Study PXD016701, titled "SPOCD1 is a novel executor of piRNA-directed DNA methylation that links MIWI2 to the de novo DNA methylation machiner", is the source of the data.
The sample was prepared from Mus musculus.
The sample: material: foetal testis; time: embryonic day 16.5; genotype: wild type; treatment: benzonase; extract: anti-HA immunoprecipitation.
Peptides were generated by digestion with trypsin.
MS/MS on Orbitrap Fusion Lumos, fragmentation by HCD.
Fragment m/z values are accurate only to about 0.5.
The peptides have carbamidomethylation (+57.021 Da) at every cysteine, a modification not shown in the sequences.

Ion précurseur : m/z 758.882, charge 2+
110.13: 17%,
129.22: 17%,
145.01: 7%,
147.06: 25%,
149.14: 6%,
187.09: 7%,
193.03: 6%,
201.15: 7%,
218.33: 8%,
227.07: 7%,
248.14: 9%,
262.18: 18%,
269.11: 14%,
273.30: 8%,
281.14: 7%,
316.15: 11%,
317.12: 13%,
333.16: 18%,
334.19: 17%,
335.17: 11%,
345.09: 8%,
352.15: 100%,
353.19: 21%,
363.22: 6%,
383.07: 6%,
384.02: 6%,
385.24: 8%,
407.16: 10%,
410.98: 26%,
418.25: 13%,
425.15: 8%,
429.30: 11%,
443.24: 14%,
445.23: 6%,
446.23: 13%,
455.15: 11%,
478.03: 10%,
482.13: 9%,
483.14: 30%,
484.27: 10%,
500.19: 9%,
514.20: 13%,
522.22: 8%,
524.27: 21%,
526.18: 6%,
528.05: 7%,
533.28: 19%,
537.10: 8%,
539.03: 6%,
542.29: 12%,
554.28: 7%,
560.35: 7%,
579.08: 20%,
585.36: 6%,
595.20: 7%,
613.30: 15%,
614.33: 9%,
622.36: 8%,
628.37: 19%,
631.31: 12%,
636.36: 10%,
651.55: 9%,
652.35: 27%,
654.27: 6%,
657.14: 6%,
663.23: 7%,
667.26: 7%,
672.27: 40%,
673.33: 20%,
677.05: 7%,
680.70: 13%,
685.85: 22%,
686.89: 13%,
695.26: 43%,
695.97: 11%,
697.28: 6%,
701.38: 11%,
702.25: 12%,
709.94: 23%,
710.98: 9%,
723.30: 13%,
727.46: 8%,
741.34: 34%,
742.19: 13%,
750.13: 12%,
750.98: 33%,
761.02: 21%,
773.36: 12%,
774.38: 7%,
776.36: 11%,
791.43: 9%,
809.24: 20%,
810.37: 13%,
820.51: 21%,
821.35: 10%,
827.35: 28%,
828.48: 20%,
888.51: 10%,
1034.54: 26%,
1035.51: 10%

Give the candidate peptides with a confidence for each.
DVHMPKHPELADK
How sure: near certain

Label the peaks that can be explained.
{"147.06": "y1", "262.18": "y2", "333.16": "y3", "446.23": "y4", "672.27": "y6", "809.24": "y7", "1034.54": "y9", "701.38": "y12²⁺", "352.15": "b3", "483.14": "b4", "316.15": "y3-NH3", "654.27": "y6-H2O", "827.35": "b7-H2O", "187.09": "a2", "455.15": "a4", "750.13": "p-H2O²⁺", "110.13": "immonium H", "353.19": "b3 M+1", "484.27": "b4 M+1", "673.33": "y6 M+1", "810.37": "y7 M+1", "1035.51": "y9 M+1"}